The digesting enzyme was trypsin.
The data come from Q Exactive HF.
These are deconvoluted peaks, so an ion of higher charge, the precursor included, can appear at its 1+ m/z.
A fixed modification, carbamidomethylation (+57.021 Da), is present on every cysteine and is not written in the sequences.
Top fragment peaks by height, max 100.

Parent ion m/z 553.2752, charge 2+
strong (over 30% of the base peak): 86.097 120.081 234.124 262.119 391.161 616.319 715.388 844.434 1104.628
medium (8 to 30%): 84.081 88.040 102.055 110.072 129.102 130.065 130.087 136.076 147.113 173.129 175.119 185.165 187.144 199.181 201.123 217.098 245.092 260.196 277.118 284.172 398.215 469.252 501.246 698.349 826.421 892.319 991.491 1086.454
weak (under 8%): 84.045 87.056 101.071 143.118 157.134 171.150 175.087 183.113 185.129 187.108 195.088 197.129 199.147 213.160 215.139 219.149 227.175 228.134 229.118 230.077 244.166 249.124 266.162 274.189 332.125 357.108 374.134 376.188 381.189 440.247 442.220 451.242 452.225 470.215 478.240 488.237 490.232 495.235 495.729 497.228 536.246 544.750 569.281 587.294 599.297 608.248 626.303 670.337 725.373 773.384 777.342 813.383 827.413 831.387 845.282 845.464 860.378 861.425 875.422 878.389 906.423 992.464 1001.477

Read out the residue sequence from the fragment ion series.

Precursor at m/z 553.2752 and 2+, hence neutral mass 1104.536 Da.

y-ion series, C-terminus onward, starting at 19.018 (water plus a proton):
y1 147.113: +128.095 = K
y2 284.172: +137.059 = H
y3 398.215: +114.043 = N
y4 469.252: +71.037 = A
y5 616.319: +147.067 = F
y6 715.388: +99.069 = V
y7 844.434: +129.046 = E
y8 991.491: +147.057 = F
Final y -> MH+: 114.05 = N

b series, reading in from the N-terminus, initial value a proton (1.007):
b2 262.119: +261.112 = a gap that fits F + N (order open)
b3 391.161: +129.042 = E
b4 490.232: +99.071 = V

Peptide matched to the spectrum: NFEVFANHK, computed mass 1104.535 Da.

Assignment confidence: secure, 99%
Peak labels:
y1+	147.113
y2+	284.172
y3+	398.215
y4+	469.252
y5+	616.319
y6+	715.388
y7+	844.434
y8+	991.491
b2+	262.119
b3+	391.161
b4+	490.232
y1-H2O+	129.102
y1-NH3+	130.087
y2-H2O+	266.162
y3-NH3+	381.189
y4-H2O+	451.242
y4-NH3+	452.225
y5-NH3+	599.297
y7-H2O+	826.421
y7-NH3+	827.413
b2-NH3+	245.092
b3-NH3+	374.134
a1+	87.056
a2+	234.124
int(EV-CO)	201.123
int(EV)	229.118
int(FE-CO)	249.124
int(FE)	277.118
int(FEV)	376.188
int(FANH)	470.215
imm E-H2O	84.045
imm K-NH3	84.081
imm E	102.055
imm H	110.072
imm F	120.081